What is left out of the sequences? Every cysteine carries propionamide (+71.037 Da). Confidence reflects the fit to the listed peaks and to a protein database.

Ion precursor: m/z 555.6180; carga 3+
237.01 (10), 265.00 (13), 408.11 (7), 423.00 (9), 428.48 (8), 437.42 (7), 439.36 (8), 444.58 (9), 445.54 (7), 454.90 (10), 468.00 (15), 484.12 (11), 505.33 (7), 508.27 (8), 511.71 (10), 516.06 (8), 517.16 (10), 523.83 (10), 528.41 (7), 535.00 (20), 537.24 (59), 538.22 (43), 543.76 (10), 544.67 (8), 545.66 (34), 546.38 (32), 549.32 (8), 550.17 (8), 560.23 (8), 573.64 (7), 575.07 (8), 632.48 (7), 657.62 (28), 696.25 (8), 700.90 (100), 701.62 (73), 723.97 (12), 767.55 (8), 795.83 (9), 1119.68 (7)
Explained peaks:
y3 439.36
y7(2+) 454.90
y9(2+) 511.71
y10 1119.68
y10(2+) 560.23
y12(2+) 657.62
y13(2+) 700.90
y13(3+) 468.00
b5 546.38
b5-18 528.41
b2 or b5-18(2+) 265.00
Proposed peptide: TYSGHPGGLKEVTYR, confident, 99%
Modified residues: none | Formula: C74H113N21O23 | Calculated mass: 1663.8318 Da | Error: +0.2 ppm | Explained intensity: 36% | Bonds covered: 6 of 14 | From protein: Large ribosomal subunit protein uL13 (rplM, A0A4V1GM15)

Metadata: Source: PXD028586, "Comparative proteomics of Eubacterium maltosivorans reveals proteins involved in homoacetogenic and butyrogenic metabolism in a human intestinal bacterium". Sampled organism(s): Eubacterium maltosivorans. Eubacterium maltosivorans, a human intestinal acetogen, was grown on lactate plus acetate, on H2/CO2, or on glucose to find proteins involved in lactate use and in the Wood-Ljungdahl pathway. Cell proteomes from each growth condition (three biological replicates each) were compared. The sample: material: cells; time: late exponential phase. Proteins were proteolysed with trypsin. Mass spectrometer LTQ Orbitrap, fragmentation CID. Fragments were measured at unit resolution, so match them within 0.5 m/z.